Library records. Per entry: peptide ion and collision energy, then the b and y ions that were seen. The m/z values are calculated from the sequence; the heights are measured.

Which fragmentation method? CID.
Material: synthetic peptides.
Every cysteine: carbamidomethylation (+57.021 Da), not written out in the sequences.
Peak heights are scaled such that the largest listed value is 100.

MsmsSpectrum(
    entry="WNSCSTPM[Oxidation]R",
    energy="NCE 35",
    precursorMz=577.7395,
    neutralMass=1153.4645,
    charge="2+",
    peakList={175.1190: (1.9, "y1+"), 301.1295: (26.9, "b2+"), 304.1471: (0.1, "y5++"), 322.1544: (1.8, "y2+"), 384.1624: (0.8, "y6++"), 388.1616: (7.5, "b3+"), 419.2071: (63.1, "y3+"), 427.6784: (11.6, "y7++"), 484.6999: (3.7, "y8++"), 520.2548: (19.7, "y4+"), 548.1922: (24.2, "b4+"), 607.2868: (22.1, "y5+"), 635.2242: (3.0, "b5+"), 736.2719: (6.2, "b6+"), 767.3174: (21.0, "y6+"), 833.3246: (0.2, "b7+"), 854.3495: (100.0, "y7+"), 968.3925: (9.7, "y8+"), 980.3600: (3.8, "b8+")}
)

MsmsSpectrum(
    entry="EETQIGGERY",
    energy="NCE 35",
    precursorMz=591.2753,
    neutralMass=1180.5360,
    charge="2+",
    peakList={182.0812: (2.0, "y1+"), 259.0925: (2.8, "b2+"), 291.1375: (0.2, "y5++"), 338.1823: (10.8, "y2+"), 347.6796: (0.1, "y6++"), 360.1401: (1.0, "b3+"), 411.7089: (2.2, "y7++"), 462.2327: (10.6, "y8++"), 467.2249: (4.4, "y3+"), 488.1987: (3.5, "b4+"), 500.7383: (11.5, "b9++"), 524.2463: (19.5, "y4+"), 526.7540: (0.8, "y9++"), 581.2678: (100.0, "y5+"), 601.2828: (6.5, "b5+"), 658.3043: (3.4, "b6+"), 694.3519: (34.8, "y6+"), 715.3257: (0.5, "b7+"), 822.4105: (5.0, "y7+"), 844.3683: (1.4, "b8+"), 923.4581: (8.9, "y8+"), 1000.4694: (1.6, "b9+"), 1052.5007: (0.1, "y9+")}
)

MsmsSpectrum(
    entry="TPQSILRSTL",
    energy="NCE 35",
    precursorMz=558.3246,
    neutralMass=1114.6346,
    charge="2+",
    peakList={199.1077: (10.3, "b2+"), 233.1496: (7.8, "y2+"), 295.1870: (4.6, "y5++"), 320.1816: (5.4, "y3+"), 327.1663: (6.5, "b3+"), 351.7291: (2.1, "y6++"), 395.2451: (1.9, "y7++"), 398.7374: (10.3, "b7++"), 414.1983: (14.1, "b4+"), 442.2534: (9.3, "b8++"), 459.2744: (30.4, "y8++"), 476.2827: (57.4, "y4+"), 492.7773: (99.6, "b9++"), 507.8008: (86.8, "y9++"), 527.2824: (34.1, "b5+"), 589.3668: (100.0, "y5+"), 640.3665: (14.4, "b6+"), 702.4509: (26.1, "y6+"), 789.4828: (60.5, "y7+"), 796.4676: (23.1, "b7+"), 883.4996: (8.6, "b8+"), 917.5414: (27.0, "y8+"), 984.5472: (7.7, "b9+"), 1014.5942: (1.2, "y9+")}
)

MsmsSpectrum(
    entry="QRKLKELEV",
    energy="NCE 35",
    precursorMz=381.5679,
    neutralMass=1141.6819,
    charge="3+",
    peakList={118.0863: (6.4, "y1+"), 143.0871: (0.1, "b2++"), 207.1346: (0.1, "b3++"), 247.1288: (0.6, "y2+"), 263.6766: (0.3, "b4++"), 285.1670: (0.6, "b2+"), 309.1789: (0.2, "y5++"), 327.7241: (4.7, "b5++"), 365.7209: (0.6, "y6++"), 392.2454: (0.5, "b6++"), 413.2619: (0.7, "b3+"), 429.7684: (0.8, "y7++"), 448.7874: (7.8, "b7++"), 489.2555: (0.3, "y4+"), 507.8189: (0.3, "y8++"), 513.3087: (100.0, "b8++"), 526.3460: (0.5, "b4+"), 617.3505: (0.3, "y5+"), 654.4410: (0.1, "b5+"), 730.4345: (0.1, "y6+"), 783.4835: (0.1, "b6+"), 858.5295: (0.1, "y7+")}
)

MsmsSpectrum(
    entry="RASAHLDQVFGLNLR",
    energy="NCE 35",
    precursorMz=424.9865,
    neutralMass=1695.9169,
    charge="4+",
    peakList={158.0924: (0.3, "b3++"), 175.0960: (0.7, "b5+++"), 175.1190: (0.7, "y1+"), 193.6110: (0.2, "b4++"), 201.6266: (0.9, "y3++"), 228.1455: (0.4, "b2+"), 251.1330: (0.1, "b7+++"), 258.1686: (1.9, "y4++"), 262.1404: (0.3, "b5++"), 286.6794: (7.2, "y5++"), 288.2030: (2.0, "y2+"), 293.8192: (2.0, "b8+++"), 318.6824: (0.7, "b6++"), 326.8420: (4.1, "b9+++"), 360.2136: (14.5, "y6++"), 375.8648: (19.6, "b10+++"), 376.1959: (19.6, "b7++"), 386.2146: (1.3, "b4+"), 394.8720: (11.3, "b11+++"), 402.2459: (17.1, "y3+"), 432.5667: (0.8, "b12+++"), 437.9105: (0.1, "y11+++"), 440.2252: (24.0, "b8++"), 461.5895: (0.2, "y12+++"), 489.7594: (100.0, "b9++"), 490.6002: (9.4, "y13+++"), 514.2792: (1.9, "y14+++"), 515.3300: (5.6, "y4+"), 523.2736: (6.9, "b5+"), 563.2936: (16.8, "b10++"), 572.3515: (39.9, "y5+"), 591.8044: (29.2, "b11++"), 636.3576: (0.3, "b6+"), 648.3464: (1.6, "b12++"), 656.3621: (0.1, "y11++"), 705.3679: (0.7, "b13++"), 719.4199: (6.2, "y6+"), 735.3966: (0.3, "y13++"), 751.3846: (0.1, "b7+")}
)

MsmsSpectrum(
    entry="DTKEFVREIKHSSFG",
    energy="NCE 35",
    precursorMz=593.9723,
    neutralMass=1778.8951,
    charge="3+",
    peakList={173.0921: (0.9, "b3++"), 217.0819: (2.2, "b2+"), 223.1077: (7.8, "y2+"), 310.1397: (1.6, "y3+"), 311.1476: (0.7, "b5++"), 345.1768: (1.3, "b3+"), 388.2085: (2.5, "y7++"), 397.1718: (2.1, "y4+"), 438.7323: (2.9, "b7++"), 474.2195: (6.8, "b4+"), 503.2536: (2.4, "b8++"), 530.7803: (51.0, "y9++"), 534.2307: (14.6, "y5+"), 559.7957: (16.9, "b9++"), 580.3146: (12.1, "y10++"), 621.2878: (1.2, "b5+"), 623.8431: (8.2, "b10++"), 653.8488: (30.2, "y11++"), 662.3256: (7.5, "y6+"), 692.3726: (3.6, "b11++"), 718.3701: (100.0, "y12++"), 720.3563: (2.5, "b6+"), 735.8886: (12.1, "b12++"), 775.4097: (3.2, "y7+"), 779.4046: (15.4, "b13++"), 782.4175: (53.5, "y13++"), 832.9414: (2.1, "y14++"), 852.9388: (1.1, "b14++"), 876.4574: (0.8, "b7+"), 904.4523: (1.9, "y8+"), 1005.5000: (1.1, "b8+"), 1060.5535: (0.4, "y9+"), 1118.5841: (1.7, "b9+"), 1159.6218: (0.1, "y10+"), 1246.6790: (0.6, "b10+"), 1435.7328: (0.1, "y12+")}
)

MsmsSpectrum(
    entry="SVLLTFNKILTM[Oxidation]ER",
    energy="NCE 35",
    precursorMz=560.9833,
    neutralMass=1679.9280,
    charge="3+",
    peakList={175.1190: (0.4, "y1+"), 187.1077: (9.9, "b2+"), 226.1021: (0.2, "y3++"), 276.6259: (2.2, "y4++"), 300.1918: (10.1, "b3+"), 304.1616: (2.3, "y2+"), 333.1680: (4.5, "y5++"), 413.2758: (6.9, "b4+"), 451.1969: (3.9, "y3+"), 452.2686: (6.4, "b8++"), 508.8106: (7.5, "b9++"), 510.7790: (2.7, "y8++"), 514.3235: (4.1, "b5+"), 552.2446: (26.2, "y4+"), 565.3526: (0.3, "b10++"), 584.3132: (11.3, "y9++"), 615.8765: (1.9, "b11++"), 634.8370: (25.8, "y10++"), 661.3920: (0.9, "b6+"), 665.3287: (24.3, "y5+"), 689.3942: (2.8, "b12++"), 691.3790: (21.9, "y11++"), 747.9211: (100.0, "y12++"), 753.9155: (1.3, "b13++"), 775.4349: (0.7, "b7+"), 778.4128: (1.9, "y6+"), 797.4553: (0.4, "y13++"), 903.5298: (10.5, "b8+"), 906.5077: (0.2, "y7+"), 1016.6139: (7.1, "b9+"), 1020.5507: (0.1, "y8+"), 1129.6980: (1.0, "b10+"), 1167.6190: (0.1, "y9+"), 1230.7456: (0.1, "b11+"), 1381.7509: (0.1, "y11+")}
)

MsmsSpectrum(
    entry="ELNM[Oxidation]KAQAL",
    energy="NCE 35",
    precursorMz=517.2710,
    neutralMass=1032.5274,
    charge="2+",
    peakList={203.1390: (64.3, "y2+"), 243.1339: (5.3, "b2+"), 316.6573: (0.6, "b5++"), 331.1976: (15.2, "y3+"), 339.1862: (7.6, "y6++"), 352.1758: (4.3, "b6++"), 357.1768: (1.1, "b3+"), 396.2076: (51.2, "y7++"), 402.2347: (13.4, "y4+"), 416.2051: (9.4, "b7++"), 451.7237: (100.0, "b8++"), 504.2122: (6.2, "b4+"), 530.3297: (20.2, "y5+"), 632.3073: (2.1, "b5+"), 677.3651: (8.1, "y6+"), 703.3444: (7.8, "b6+"), 791.4080: (23.3, "y7+"), 831.4029: (37.0, "b7+"), 902.4400: (5.3, "b8+"), 904.4921: (0.3, "y8+")}
)

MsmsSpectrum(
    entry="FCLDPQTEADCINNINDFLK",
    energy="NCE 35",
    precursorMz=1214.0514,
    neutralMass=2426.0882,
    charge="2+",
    peakList={407.2653: (4.1, "y3+"), 421.1904: (1.5, "b3+"), 522.2922: (4.7, "y4+"), 536.2173: (12.1, "b4+"), 633.2701: (0.5, "b5+"), 636.3351: (16.4, "y5+"), 683.3270: (0.2, "y11++"), 749.4192: (6.9, "y6+"), 761.3287: (6.5, "b6+"), 862.3763: (6.3, "b7+"), 863.4622: (15.9, "y7+"), 946.4464: (100.0, "y16++"), 977.5051: (35.2, "y8+"), 991.4189: (20.4, "b8+"), 1003.9598: (5.6, "y17++"), 1060.5018: (7.0, "y18++"), 1062.4561: (14.1, "b9+"), 1090.5891: (9.8, "y9+"), 1140.5172: (1.0, "y19++"), 1177.4830: (12.2, "b10+"), 1250.6198: (25.2, "y10+"), 1337.5137: (5.9, "b11+"), 1365.6467: (24.9, "y11+"), 1436.6838: (35.9, "y12+"), 1450.5978: (14.4, "b12+"), 1564.6406: (5.3, "b13+"), 1565.7264: (19.7, "y13+"), 1666.7742: (17.9, "y14+"), 1678.6836: (3.0, "b14+"), 1791.7677: (8.5, "b15+"), 1794.8326: (1.0, "y15+"), 1891.8855: (27.7, "y16+"), 1905.8105: (1.4, "b16+")}
)

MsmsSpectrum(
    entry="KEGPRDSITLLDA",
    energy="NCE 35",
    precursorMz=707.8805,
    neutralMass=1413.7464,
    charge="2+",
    peakList={205.0819: (0.4, "y2+"), 258.1448: (1.1, "b2+"), 315.1663: (0.3, "b3+"), 318.1660: (1.4, "y3+"), 342.1772: (0.9, "b6++"), 431.2500: (1.0, "y4+"), 442.2352: (1.0, "b8++"), 492.7591: (3.0, "b9++"), 502.2746: (0.1, "y9++"), 532.2977: (3.1, "y5+"), 549.3011: (33.2, "b10++"), 550.8010: (1.6, "y10++"), 568.3202: (0.9, "b5+"), 605.8431: (67.7, "b11++"), 645.3818: (0.9, "y6+"), 663.3566: (100.0, "b12++"), 683.3471: (8.2, "b6+"), 732.4138: (1.0, "y7+"), 770.3792: (0.7, "b7+"), 847.4407: (0.2, "y8+"), 883.4632: (8.4, "b8+"), 984.5109: (3.2, "b9+"), 1003.5419: (0.1, "y9+"), 1097.5950: (8.0, "b10+"), 1100.5946: (0.9, "y10+"), 1157.6161: (5.1, "y11+"), 1210.6790: (1.7, "b11+"), 1286.6587: (4.2, "y12+")}
)

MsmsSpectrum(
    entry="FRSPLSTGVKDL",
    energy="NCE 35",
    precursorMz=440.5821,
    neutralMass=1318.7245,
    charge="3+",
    peakList={132.1019: (1.8, "y1+"), 188.1155: (0.1, "y3++"), 196.1080: (0.4, "b3++"), 237.6497: (1.3, "y4++"), 244.6344: (6.7, "b4++"), 247.1288: (3.3, "y2+"), 266.1605: (5.3, "y5++"), 301.1765: (20.5, "b5++"), 304.1768: (2.1, "b2+"), 316.6843: (69.2, "y6++"), 344.6925: (22.0, "b6++"), 360.2003: (57.8, "y7++"), 375.2238: (16.4, "y3+"), 391.2088: (6.1, "b3+"), 395.2163: (40.5, "b7++"), 423.7271: (4.1, "b8++"), 465.2687: (1.5, "y9++"), 473.2613: (6.8, "b9++"), 474.2922: (36.3, "y4+"), 488.2616: (1.7, "b4+"), 508.7848: (2.1, "y10++"), 531.3137: (100.0, "y5+"), 537.3087: (5.9, "b10++"), 586.8353: (4.2, "y11++"), 594.8222: (51.3, "b11++"), 601.3456: (38.7, "b5+"), 632.3614: (20.2, "y6+"), 688.3777: (24.8, "b6+"), 719.3934: (14.4, "y7+"), 789.4254: (2.4, "b7+"), 832.4775: (0.1, "y8+"), 846.4468: (0.9, "b8+"), 929.5302: (0.1, "y9+"), 945.5153: (0.8, "b9+")}
)